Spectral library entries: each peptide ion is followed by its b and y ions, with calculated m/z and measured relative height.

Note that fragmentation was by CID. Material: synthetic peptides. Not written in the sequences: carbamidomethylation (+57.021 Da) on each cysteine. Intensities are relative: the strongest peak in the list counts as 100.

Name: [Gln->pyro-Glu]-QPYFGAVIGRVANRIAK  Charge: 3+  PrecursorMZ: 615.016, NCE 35
859.435 = 2 = b(8)
848.968 = 11 = b(16) 2+
817.978 = 24 = y(15) 2+
813.449 = 2 = b(15) 2+
771.484 = 1 = y(7)
756.907 = 1 = b(14) 2+
746.351 = 5 = b(7)
736.446 = 29 = y(14) 2+
672.415 = 4 = y(6)
662.912 = 100 = y(13) 2+
647.282 = 8 = b(6)
634.401 = 8 = y(12) 2+
601.378 = 3 = y(5)
598.883 = 33 = y(11) 2+
576.245 = 10 = b(5)
549.349 = 15 = y(10) 2+
519.224 = 4 = b(4)
492.807 = 15 = y(9) 2+
464.296 = 1 = y(8) 2+
372.155 = 3 = b(3)
209.092 = 2 = b(2)

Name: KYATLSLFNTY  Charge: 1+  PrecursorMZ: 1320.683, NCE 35
1192.589 = 5 = y(10)
1139.609 = 100 = b(10)
1038.562 = 56 = b(9)
1029.525 = 3 = y(9)
958.488 = 4 = y(8)
924.519 = 96 = b(8)
857.440 = 4 = y(7)
777.451 = 57 = b(7)
744.356 = 3 = y(6)
664.366 = 16 = b(6)
657.324 = 2 = y(5)
577.334 = 22 = b(5)
544.240 = 5 = y(4)
464.250 = 2 = b(4)
397.172 = 2 = y(3)

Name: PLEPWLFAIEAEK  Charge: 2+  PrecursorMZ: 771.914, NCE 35
1445.767 = 1 = y(12)
1332.683 = 14 = y(11)
1267.672 = 2 = b(11)
1203.641 = 100 = y(10)
1196.635 = 3 = b(10)
1106.588 = 2 = y(9)
1067.592 = 5 = b(9)
954.508 = 2 = b(8)
920.509 = 6 = y(8)
883.471 = 6 = b(7)
807.425 = 19 = y(7)
736.403 = 12 = b(6)
666.845 = 5 = y(11) 2+
660.356 = 17 = y(6)
623.319 = 2 = b(5)
602.324 = 13 = y(10) 2+
589.319 = 7 = y(5)
553.798 = 3 = y(9) 2+
476.235 = 7 = y(4)
437.239 = 2 = b(4)
347.193 = 2 = y(3)
340.187 = 28 = b(3)

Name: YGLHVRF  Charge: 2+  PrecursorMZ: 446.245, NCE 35
728.420 = 15 = y(6)
726.405 = 5 = b(6)
671.399 = 17 = y(5)
570.303 = 16 = b(5)
558.315 = 100 = y(4)
471.235 = 23 = b(4)
421.256 = 67 = y(3)
364.714 = 82 = y(6) 2+
363.706 = 83 = b(6) 2+
336.203 = 70 = y(5) 2+
334.176 = 8 = b(3)
322.187 = 34 = y(2)
279.661 = 75 = y(4) 2+
221.092 = 27 = b(2)
166.086 = 10 = y(1)

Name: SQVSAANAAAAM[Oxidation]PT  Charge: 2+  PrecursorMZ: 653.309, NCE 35
1090.520 = 19 = y(12)
1089.499 = 51 = b(12)
991.451 = 10 = y(11)
942.464 = 60 = b(11)
904.419 = 5 = y(10)
871.427 = 25 = b(10)
833.382 = 9 = y(9)
800.390 = 26 = b(9)
762.345 = 100 = y(8)
729.353 = 14 = b(8)
577.265 = 19 = y(6)
544.273 = 33 = b(6)
506.228 = 30 = y(5)
473.235 = 6 = b(5)
435.191 = 13 = y(4)
402.198 = 3 = b(4)
364.154 = 31 = y(3)
315.166 = 5 = b(3)
217.118 = 19 = y(2)
216.098 = 2 = b(2)

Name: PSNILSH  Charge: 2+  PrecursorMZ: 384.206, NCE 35
670.352 = 75 = y(6)
612.335 = 16 = b(6)
583.320 = 100 = y(5)
525.303 = 23 = b(5)
469.277 = 32 = y(4)
412.219 = 32 = b(4)
356.193 = 59 = y(3)
335.680 = 18 = y(6) 2+
299.135 = 30 = b(3)
292.164 = 7 = y(5) 2+
243.109 = 45 = y(2)
185.092 = 48 = b(2)
156.077 = 80 = y(1)

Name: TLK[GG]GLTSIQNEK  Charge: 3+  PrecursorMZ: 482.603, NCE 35
819.421 = 4 = y(7)
815.462 = 4 = b(7)
728.430 = 9 = b(6)
718.373 = 17 = y(6)
672.878 = 2 = y(11) 2+
650.349 = 3 = b(11) 2+
631.341 = 14 = y(5)
627.382 = 12 = b(5)
616.336 = 100 = y(10) 2+
585.828 = 3 = b(10) 2+
528.806 = 4 = b(9) 2+
518.257 = 41 = y(4)
514.298 = 4 = b(4)
495.267 = 2 = y(9) 2+
466.756 = 2 = y(8) 2+
464.777 = 16 = b(8) 2+
457.277 = 9 = b(3)
410.214 = 15 = y(7) 2+
408.235 = 6 = b(7) 2+
390.198 = 14 = y(3)
364.719 = 9 = b(6) 2+
359.690 = 19 = y(6) 2+
316.174 = 7 = y(5) 2+
314.195 = 3 = b(5) 2+
259.632 = 1 = y(4) 2+
215.139 = 13 = b(2)

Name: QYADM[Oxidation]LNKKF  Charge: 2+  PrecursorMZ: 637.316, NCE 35
982.503 = 9 = y(8)
980.451 = 18 = b(8)
796.439 = 27 = y(6)
573.287 = 36 = y(9) 2+
554.776 = 100 = b(9) 2+
536.319 = 36 = y(4)
490.729 = 27 = b(8) 2+
478.193 = 9 = b(4)
398.723 = 18 = y(6) 2+
294.181 = 18 = y(2)

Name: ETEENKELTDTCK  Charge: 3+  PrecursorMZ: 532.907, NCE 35
866.392 = 2 = y(7)
860.363 = 2 = b(7)
737.350 = 14 = y(6)
734.335 = 2 = y(12) 2+
725.804 = 2 = b(12) 2+
683.811 = 6 = y(11) 2+
645.788 = 5 = b(11) 2+
624.266 = 100 = y(5)
619.290 = 4 = y(10) 2+
603.226 = 3 = b(5)
595.265 = 3 = b(10) 2+
554.769 = 13 = y(9) 2+
523.218 = 52 = y(4)
497.747 = 4 = y(8) 2+
489.183 = 2 = b(4)
487.227 = 12 = b(8) 2+
433.700 = 6 = y(7) 2+
430.685 = 2 = b(7) 2+
408.191 = 12 = y(3)
369.179 = 19 = y(6) 2+
360.140 = 5 = b(3)
312.637 = 20 = y(5) 2+
307.143 = 2 = y(2)
262.113 = 1 = y(4) 2+
231.098 = 2 = b(2)

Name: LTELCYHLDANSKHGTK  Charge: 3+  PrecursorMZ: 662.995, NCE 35
1145.530 = 3 = b(9)
1030.503 = 1 = b(8)
957.475 = 2 = y(9)
937.447 = 32 = y(16) 2+
920.936 = 4 = b(16) 2+
917.419 = 8 = b(7)
886.923 = 100 = y(15) 2+
870.412 = 5 = b(15) 2+
842.448 = 3 = y(8)
822.402 = 45 = y(14) 2+
780.360 = 2 = b(6)
773.372 = 4 = b(13) 2+
771.411 = 2 = y(7)
765.860 = 35 = y(13) 2+
685.844 = 8 = y(12) 2+
617.296 = 4 = b(5)
608.787 = 3 = b(10) 2+
604.313 = 7 = y(11) 2+
573.268 = 2 = b(9) 2+
570.336 = 3 = y(5)
535.783 = 3 = y(10) 2+
479.241 = 2 = y(9) 2+
459.213 = 2 = b(7) 2+
457.266 = 2 = b(4)
442.241 = 7 = y(4)
421.728 = 9 = y(8) 2+
386.209 = 1 = y(7) 2+
344.182 = 3 = b(3)
305.182 = 2 = y(3)
248.160 = 5 = y(2)
215.139 = 4 = b(2)